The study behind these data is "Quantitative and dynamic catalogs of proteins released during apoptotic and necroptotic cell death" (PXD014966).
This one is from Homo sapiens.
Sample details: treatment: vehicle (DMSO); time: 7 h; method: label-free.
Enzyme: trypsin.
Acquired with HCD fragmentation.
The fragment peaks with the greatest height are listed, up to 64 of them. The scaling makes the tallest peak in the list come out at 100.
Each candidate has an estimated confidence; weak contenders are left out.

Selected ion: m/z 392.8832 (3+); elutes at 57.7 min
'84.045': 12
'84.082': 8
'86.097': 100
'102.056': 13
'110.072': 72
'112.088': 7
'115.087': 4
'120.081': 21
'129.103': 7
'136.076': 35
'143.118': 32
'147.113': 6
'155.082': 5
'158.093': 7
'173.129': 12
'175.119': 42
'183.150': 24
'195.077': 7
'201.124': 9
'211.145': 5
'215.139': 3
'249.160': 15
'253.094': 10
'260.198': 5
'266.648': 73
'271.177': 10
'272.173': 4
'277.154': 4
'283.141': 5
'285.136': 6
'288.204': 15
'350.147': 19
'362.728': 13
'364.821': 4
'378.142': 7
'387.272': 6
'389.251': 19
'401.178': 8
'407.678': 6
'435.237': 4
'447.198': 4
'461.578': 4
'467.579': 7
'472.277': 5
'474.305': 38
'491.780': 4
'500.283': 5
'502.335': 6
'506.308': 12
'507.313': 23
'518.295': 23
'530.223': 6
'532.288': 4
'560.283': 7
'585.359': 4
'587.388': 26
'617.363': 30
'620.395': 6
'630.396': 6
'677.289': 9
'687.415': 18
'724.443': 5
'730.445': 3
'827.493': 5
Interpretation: PDHPIVETLR (99%)
Elemental formula: C52H85N15O16; Calculated monoisotopic mass: 1175.6299 Da; Error: -1.8 ppm; Backbone bonds with an ion: 7 of 9; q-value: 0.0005; Protein match: Heat shock protein HSP 90-beta (HSP90AB1, P08238); Protein positions: 630-639; Neutral mass: 1175.628 Da; Cleavage: one end was not made by the enzyme; Order not fixed by the main ion series: P1-H3
Ion assignments: 84.045: E-H2O immonium; 86.097: L/I immonium; 102.056: E immonium; 110.072: H immonium; 112.088: R-NH3 immonium; 158.093: y1-NH3; 175.119: y1; 195.077: b2-H2O; 271.177: y2-NH3; 288.204: y2; 350.147: b3; 389.251: y3; 447.198: b4; 500.283: y4-H2O; 518.295: y4; 532.288: a5; 560.283: b5; 617.363: y5; 730.445: y6; 827.493: y7